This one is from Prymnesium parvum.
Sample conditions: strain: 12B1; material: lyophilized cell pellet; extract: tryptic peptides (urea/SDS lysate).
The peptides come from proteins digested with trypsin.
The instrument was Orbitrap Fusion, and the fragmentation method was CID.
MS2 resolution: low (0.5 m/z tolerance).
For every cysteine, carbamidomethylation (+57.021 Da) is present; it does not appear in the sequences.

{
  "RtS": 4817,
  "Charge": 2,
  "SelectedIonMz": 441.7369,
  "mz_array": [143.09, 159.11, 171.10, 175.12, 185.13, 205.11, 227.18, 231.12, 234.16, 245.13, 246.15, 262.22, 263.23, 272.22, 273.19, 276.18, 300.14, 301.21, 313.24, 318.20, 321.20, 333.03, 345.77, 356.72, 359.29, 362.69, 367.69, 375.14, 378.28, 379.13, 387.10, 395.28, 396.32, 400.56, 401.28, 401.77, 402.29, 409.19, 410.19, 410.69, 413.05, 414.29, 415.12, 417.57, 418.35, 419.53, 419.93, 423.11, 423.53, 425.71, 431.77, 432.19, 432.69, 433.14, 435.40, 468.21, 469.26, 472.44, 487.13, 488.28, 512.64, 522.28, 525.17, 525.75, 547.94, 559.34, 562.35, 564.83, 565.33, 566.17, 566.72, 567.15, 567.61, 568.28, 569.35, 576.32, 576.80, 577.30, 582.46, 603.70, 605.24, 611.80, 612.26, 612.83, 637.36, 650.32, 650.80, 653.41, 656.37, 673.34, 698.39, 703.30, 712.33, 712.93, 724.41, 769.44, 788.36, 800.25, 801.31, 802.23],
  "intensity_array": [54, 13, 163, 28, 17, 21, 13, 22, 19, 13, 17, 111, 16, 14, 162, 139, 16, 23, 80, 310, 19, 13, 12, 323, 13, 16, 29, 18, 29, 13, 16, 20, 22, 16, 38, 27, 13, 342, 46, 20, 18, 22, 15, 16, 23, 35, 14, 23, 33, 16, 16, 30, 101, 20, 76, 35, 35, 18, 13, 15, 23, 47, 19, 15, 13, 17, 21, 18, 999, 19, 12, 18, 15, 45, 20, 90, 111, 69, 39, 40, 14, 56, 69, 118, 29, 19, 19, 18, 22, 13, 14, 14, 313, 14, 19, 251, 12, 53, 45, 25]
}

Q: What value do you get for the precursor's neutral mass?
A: 881.459 Da, which is the difference m/z − 1.00728 multiplied by 2.

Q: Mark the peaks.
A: 468.21: y4 | 565.33: y5 +P | 712.33: y6 +F | 356.72: y6²⁺ | 769.44: y7 +G | 171.10: b2 +LG | 318.20: b3 +F | 562.35: b5 +PF | 143.09: a2 | 432.69: precursor-H2O²⁺ | 566.17: y5 13C

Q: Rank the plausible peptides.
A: LGFPFSSK
Confidence: confident